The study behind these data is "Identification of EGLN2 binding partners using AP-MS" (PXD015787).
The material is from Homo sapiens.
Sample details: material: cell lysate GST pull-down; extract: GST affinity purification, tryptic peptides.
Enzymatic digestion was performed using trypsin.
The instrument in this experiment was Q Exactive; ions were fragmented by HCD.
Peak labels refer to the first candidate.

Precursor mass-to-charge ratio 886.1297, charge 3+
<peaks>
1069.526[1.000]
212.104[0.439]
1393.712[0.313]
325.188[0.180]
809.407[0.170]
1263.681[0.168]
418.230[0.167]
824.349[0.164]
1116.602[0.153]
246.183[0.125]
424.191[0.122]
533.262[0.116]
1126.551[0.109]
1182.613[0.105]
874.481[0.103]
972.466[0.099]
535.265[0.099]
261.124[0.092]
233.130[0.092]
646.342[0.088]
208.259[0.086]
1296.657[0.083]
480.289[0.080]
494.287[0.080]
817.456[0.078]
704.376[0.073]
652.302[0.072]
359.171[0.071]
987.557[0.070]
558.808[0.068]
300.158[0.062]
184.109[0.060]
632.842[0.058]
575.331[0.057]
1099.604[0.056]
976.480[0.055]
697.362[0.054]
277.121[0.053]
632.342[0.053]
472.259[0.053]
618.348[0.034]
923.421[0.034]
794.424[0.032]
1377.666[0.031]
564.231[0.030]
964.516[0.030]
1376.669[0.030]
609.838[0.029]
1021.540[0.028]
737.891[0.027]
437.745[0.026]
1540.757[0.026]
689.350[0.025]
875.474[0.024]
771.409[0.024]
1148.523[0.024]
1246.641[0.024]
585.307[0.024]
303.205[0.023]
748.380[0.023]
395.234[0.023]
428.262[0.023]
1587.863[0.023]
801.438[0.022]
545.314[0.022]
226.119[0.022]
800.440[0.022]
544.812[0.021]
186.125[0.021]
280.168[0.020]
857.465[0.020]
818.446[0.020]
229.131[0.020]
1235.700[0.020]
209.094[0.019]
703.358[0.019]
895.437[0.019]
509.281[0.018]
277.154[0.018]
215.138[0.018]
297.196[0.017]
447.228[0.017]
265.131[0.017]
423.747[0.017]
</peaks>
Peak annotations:
246.18  y2
418.23  y4
533.26  y5
646.34  y6
809.41  y7
972.47  y8
1069.53  y9
535.27  y9²⁺
1182.61  y10
1296.66  y11
1393.71  y12
697.36  y12²⁺
1540.76  y13
428.26  b3
575.33  b4
704.38  b5
817.46  b6
874.48  b7
437.75  b7²⁺
987.56  b8
494.29  b8²⁺
1116.60  b9
558.81  b9²⁺
1263.68  b10
632.34  b10²⁺
737.89  b12²⁺
1587.86  b13
794.42  b13²⁺
1376.67  y12-NH3
226.12  b2-NH3
800.44  b6-NH3
857.47  b7-NH3
1246.64  b10-NH3
184.11  PN-CO internal
212.10  PN internal
233.13  PY-CO internal
261.12  PY internal
277.12  FE internal
277.15  YI internal
300.16  ELG internal
325.19  PNL internal
359.17  FPN internal
424.19  PYY internal
447.23  FELG internal
472.26  FPNL internal
585.31  PNLPY internal
652.30  PYYID internal
632.84  b10²⁺ M+1
801.44  b6-NH3 M+1
1377.67  y12-NH3 M+1
Likeliest peptide: NKK(+57.02)FELGLEFPNLPYYIDGDVK - 0.55; alternatively (+57.02)-NKKFELGLEFPNLPYYIDGDVK - 0.10; alternatively NK(+57.02)KFELGLEFPNLPYYIDGDVK - 0.05
Measured neutral mass: 2655.367 Da